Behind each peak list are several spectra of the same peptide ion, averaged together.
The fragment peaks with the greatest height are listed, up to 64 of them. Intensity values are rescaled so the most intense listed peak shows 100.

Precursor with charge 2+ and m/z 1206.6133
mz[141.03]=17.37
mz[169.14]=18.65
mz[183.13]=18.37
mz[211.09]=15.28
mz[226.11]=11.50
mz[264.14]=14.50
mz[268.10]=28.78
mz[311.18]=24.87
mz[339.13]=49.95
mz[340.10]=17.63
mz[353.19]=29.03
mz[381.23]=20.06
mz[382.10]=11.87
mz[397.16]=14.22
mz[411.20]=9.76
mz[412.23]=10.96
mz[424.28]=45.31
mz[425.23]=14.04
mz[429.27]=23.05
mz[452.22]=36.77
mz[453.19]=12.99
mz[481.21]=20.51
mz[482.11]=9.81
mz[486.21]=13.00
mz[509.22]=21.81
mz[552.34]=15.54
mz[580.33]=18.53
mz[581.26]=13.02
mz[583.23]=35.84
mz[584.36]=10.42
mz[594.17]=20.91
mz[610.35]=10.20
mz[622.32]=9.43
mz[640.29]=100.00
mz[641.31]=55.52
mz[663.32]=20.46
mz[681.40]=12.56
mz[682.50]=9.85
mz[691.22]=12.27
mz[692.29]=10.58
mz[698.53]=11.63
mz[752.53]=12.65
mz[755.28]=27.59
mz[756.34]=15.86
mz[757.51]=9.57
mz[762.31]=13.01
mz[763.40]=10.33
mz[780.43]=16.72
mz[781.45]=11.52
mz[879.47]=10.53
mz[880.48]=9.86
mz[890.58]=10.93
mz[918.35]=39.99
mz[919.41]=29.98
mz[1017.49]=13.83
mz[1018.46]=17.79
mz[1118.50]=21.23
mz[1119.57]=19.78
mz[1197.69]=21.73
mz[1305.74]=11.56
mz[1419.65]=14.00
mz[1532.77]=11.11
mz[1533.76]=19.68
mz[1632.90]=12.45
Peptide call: APIGIGATVVNN(deam)WTVYDGPGPNAK
Match confidence: 85%
Lower-ranked matches: APIGIGATVVN(deam)NWTVYDGPGPNAK (prob. 15%)
The peaks do not settle the modification site.
Modifications: deamidation on N12
Calculated mass: 2411.2121 Da
Bonds covered: 17 of 23
Order not shown by the fragments: A1-P2, I3-G4, N12-W13, P21-K24
Fragment annotation for the leading candidate: y4 429.27; y5 486.21; y6 583.23; y7 640.29; y8 755.28; y9 918.35; y10 1017.49; y11 1118.50; y13 1419.65; y14 1533.76; b2 169.14; b4 339.13; b5 452.22; b6 509.22; b7 580.33; b8 681.40; b9 780.43; b10 879.47; y4-H2O 411.20; y4-NH3 412.23; y7-H2O 622.32; b3-H2O 264.14; b8-H2O 663.32; b9-H2O 762.31; a2 141.03; a4 311.18; a5 424.28; a6 481.21; a7 552.34; precursor-H2O(2+) 1197.69; b5 M+1 453.19; y6 M+1 584.36; y7 M+1 641.31; y8 M+1 756.34; y9 M+1 919.41

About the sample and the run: Source organism: Zea mays. Tandem mass spectra were obtained by HCD. Fragment masses are of low resolution, good to about 0.5 m/z.